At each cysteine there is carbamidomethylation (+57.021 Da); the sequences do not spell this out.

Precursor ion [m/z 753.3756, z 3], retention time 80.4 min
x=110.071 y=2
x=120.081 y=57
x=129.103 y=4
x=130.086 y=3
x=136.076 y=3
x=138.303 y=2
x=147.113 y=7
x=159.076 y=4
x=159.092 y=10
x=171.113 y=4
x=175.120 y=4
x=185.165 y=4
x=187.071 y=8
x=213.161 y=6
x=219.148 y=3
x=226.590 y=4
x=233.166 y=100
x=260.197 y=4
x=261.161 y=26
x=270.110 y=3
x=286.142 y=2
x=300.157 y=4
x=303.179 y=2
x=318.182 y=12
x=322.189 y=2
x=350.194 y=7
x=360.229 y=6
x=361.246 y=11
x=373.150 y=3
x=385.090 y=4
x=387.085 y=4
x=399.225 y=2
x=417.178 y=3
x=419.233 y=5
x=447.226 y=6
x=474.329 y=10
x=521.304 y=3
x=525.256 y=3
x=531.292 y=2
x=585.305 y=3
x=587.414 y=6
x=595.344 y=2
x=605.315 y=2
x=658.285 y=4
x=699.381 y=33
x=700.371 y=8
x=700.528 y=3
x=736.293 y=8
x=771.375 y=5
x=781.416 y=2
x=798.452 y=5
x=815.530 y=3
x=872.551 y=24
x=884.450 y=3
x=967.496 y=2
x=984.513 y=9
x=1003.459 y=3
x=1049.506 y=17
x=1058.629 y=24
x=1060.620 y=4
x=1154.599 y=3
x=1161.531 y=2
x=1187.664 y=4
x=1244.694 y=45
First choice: SAPGDFGFDPLGLGEVPANLER
Confidence in the match: strong
Molecular formula: C101H152N26O33
Bonds covered: 8 of 21
Protein's organism: Arabidopsis thaliana
Peptide ends: one end was not made by the enzyme
Order not shown by the fragments: S1-A2, P3-L11, G14-E15, P17-A18, N19-E21
Matched peaks: imm(F) at 120.081; y6 at 699.381; y9 at 984.513; y6++ at 350.194; y7 at 798.452; b2 at 159.076; y1 at 175.120; internal-LGE at 300.157; internal-PGD at 270.110; y11 at 1154.599; internal-PGDF at 417.178; y5-NH3 at 585.305; y9-NH3 at 967.496; internal-LGEV at 399.225; b12 at 1161.531; y4 at 531.292; y7-NH3 at 781.416; internal-GEV at 286.142

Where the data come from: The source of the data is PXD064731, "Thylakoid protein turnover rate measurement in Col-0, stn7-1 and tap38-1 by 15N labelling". This sample is of Arabidopsis thaliana origin. The digesting enzyme was trypsin. Fragment spectra were generated by HCD and measured on Orbitrap Exploris 240.